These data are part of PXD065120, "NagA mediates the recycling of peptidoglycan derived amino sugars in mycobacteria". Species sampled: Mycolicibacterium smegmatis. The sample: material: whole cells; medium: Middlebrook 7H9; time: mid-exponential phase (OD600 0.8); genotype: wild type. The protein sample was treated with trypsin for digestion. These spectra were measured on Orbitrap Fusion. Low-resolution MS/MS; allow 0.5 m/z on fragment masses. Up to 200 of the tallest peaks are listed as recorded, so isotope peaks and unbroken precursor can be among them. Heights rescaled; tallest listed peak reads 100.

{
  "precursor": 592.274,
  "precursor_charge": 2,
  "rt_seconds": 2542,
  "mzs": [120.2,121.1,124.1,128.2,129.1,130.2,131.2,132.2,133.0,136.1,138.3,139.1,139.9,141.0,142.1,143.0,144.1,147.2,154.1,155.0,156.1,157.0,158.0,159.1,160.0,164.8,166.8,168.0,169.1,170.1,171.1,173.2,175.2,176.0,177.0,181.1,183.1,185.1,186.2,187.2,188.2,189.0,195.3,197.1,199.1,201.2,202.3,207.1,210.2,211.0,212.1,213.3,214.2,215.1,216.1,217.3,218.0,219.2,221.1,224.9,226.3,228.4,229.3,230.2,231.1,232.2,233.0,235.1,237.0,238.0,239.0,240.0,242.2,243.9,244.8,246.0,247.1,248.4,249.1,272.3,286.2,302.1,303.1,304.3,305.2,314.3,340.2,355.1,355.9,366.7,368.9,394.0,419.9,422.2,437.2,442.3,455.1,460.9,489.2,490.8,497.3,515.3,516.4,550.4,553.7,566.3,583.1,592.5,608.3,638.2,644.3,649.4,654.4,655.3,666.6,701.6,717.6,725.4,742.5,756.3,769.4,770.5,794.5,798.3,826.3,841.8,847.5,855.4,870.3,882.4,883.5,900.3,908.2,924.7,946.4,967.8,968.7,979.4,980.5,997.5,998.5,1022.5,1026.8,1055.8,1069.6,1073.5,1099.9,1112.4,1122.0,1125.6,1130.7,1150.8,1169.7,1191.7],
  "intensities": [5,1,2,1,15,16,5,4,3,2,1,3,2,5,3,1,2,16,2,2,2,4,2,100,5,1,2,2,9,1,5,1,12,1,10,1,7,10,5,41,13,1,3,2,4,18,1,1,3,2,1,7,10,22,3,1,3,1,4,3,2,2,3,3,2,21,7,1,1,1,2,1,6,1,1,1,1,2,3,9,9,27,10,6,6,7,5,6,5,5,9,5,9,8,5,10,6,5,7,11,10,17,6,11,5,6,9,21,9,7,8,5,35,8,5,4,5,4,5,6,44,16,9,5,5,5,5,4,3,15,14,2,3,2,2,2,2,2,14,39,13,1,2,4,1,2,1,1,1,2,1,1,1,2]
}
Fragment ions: 175.2: y1; 437.2: y3; 654.4: y5; 769.4: y6; 882.4: y7; 997.5: y8; 187.2: b2; 302.1: b3; 979.4: y8-H2O; 169.1: b2-H2O; 159.1: a2; 583.1: precursor-H2O^2; 136.1: immonium Y; 655.3: y5 M+1; 770.5: y6 M+1; 998.5: y8 M+1
Likeliest peptide: SVDIDGC[Carbamidomethyl]VYR [firm]
Molecular formula: C49H78N14O18S
Monoisotopic mass: 1182.5339 Da
Share of listed intensity explained: 36%
Cleavages seen: 6 of 9
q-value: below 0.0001
From protein: Succinyl-diaminopimelate desuccinylase (dapE, A0R2G4)
Stretches of unproven order: S1-V2, G6-C7, V8-Y9